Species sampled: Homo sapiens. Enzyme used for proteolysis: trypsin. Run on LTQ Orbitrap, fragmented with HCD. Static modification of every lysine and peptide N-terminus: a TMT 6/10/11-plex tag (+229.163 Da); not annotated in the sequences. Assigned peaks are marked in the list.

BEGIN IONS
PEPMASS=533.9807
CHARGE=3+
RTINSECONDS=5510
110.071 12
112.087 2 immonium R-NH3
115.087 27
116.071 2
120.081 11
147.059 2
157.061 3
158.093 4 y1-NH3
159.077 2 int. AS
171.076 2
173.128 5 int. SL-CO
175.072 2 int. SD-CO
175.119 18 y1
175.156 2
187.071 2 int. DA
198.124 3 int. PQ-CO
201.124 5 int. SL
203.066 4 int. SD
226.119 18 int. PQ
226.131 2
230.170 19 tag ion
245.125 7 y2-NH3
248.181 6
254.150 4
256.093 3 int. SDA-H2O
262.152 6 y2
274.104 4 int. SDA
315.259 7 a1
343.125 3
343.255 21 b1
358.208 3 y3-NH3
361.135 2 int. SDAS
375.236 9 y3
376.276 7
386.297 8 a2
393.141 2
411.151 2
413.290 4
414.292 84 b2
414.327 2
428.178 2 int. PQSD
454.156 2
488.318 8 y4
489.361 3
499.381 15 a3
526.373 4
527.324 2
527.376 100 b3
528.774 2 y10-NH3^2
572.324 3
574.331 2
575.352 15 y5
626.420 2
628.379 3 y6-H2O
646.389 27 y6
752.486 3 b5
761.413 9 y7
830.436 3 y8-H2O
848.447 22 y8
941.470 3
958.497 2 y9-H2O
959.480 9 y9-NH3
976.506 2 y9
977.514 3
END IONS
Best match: LALPQSDASLLSR, probability 99%
Elemental formula: C67[13C]4H123N18[15N]O22
Explained intensity: 80%
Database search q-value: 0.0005
Precursor neutral mass: 1598.920 Da
Residues whose order the peaks leave open: none